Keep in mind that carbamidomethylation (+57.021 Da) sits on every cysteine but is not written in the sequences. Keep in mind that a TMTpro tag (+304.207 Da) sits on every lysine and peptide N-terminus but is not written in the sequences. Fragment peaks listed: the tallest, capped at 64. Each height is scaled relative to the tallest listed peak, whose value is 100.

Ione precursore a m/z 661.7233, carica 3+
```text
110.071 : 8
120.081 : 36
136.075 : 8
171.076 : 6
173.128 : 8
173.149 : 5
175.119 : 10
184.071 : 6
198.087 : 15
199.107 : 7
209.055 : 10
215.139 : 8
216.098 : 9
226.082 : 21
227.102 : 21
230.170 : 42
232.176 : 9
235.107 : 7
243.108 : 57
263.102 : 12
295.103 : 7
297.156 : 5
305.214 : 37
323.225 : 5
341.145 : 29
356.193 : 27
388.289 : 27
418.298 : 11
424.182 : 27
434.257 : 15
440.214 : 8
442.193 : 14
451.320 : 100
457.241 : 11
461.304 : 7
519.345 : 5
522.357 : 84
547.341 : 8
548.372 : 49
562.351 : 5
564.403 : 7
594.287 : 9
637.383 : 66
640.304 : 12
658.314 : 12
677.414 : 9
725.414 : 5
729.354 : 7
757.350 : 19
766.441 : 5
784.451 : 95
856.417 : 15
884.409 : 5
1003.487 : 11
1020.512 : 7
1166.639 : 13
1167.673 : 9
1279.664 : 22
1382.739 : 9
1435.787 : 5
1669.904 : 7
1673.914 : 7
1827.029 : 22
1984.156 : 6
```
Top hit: ECYVFKPK - 99%
Formula: C74[13C]21H150N14[15N]6O22S | Precursor error: -0.0 ppm | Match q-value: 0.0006 | Protein: Cytosolic phospholipase A2 (Pla2g4a, P47713) | Residues: 618-625 | Measured neutral mass: 1982.148 Da
Fragment annotation: 451.320 y1; 548.372 y2; 434.257 b1; 594.287 b2; 757.350 b3; 856.417 b4; 1003.487 b5; 1435.787 b6; 729.354 a3; 120.081 imm F; 136.075 imm Y; 305.214 intact tag

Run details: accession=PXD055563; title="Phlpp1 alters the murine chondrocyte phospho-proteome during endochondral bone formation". The sample was sourced from Mus musculus. The sample: material: chondrocytes; extract: total protein (unenriched); fraction: 04. Protease: trypsin. Acquisition was done on Orbitrap Fusion Lumos.